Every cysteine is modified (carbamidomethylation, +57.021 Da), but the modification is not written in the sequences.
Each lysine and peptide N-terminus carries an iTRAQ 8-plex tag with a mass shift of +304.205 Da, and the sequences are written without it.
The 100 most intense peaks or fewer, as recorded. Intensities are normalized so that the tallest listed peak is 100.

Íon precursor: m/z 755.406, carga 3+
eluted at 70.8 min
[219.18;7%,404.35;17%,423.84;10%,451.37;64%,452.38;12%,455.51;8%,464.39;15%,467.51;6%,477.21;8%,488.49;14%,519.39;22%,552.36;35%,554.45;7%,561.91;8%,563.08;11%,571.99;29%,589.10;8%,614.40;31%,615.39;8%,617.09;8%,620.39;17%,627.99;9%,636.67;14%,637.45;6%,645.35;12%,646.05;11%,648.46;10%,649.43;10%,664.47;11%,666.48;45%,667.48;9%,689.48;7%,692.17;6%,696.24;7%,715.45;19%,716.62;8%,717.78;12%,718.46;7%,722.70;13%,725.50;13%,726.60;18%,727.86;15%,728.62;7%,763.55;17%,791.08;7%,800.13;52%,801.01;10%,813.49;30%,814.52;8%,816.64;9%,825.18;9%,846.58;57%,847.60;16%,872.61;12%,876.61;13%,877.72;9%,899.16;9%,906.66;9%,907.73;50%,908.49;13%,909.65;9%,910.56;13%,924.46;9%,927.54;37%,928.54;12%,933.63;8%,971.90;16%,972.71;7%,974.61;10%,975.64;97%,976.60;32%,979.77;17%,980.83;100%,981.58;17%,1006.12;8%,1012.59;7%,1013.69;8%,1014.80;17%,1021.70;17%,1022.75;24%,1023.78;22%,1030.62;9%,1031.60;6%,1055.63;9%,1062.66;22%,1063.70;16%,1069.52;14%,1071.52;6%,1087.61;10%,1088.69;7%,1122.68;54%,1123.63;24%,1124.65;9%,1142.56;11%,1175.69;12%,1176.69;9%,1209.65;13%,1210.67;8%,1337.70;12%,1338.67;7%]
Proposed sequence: VDTILEFSQNM[Oxidation]NTK
Confidence in the match: 99%
Elemental formula: C84[13C]14H162N24[15N]2O32S
Calculated monoisotopic mass: 2263.1980 Da
Explained intensity: 53%
Bond coverage: 12 of 13
From protein: Exportin-1 (Xpo1, Q80U96)
Neutral mass: 2263.196 Da
Fragment annotation: 404.35 = b1, 451.37 = y1, 452.38 = y1 13C, 464.39 = y5^2, 519.39 = b2, 552.36 = y2, 561.91 = b7^2, 571.99 = y7^2, 620.39 = b3, 645.35 = y8^2, 648.46 = y3-H2O, 649.43 = y3-NH3, 666.48 = y3, 667.48 = y3 13C, 715.45 = b4-H2O, 716.62 = b4-H2O 13C, 726.60 = b10^2, 791.08 = b11-H2O^2, 800.13 = b11^2, 813.49 = y4, 814.52 = y4 13C, 846.58 = b5, 847.60 = b5 13C, 907.73 = b13^2, 927.54 = y5, 928.54 = y5 13C, 975.64 = b6, 976.60 = b6 13C, 1055.63 = y6, 1122.68 = b7, 1123.63 = b7 13C, 1142.56 = y7, 1209.65 = b8, 1210.67 = b8 13C, 1337.70 = b9, 1338.67 = b9 13C

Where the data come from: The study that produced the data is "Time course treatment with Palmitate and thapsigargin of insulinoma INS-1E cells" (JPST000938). Sample: Rattus rattus. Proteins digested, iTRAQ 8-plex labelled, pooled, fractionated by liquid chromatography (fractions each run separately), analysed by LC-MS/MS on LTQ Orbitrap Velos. Sample conditions: material: INS-1E insulinoma cells; strain: INS-1E. Digestion enzyme: trypsin. For these measurements the instrument was LTQ Orbitrap Velos and fragmentation was done by CID. MS2 resolution: low (0.5 m/z tolerance).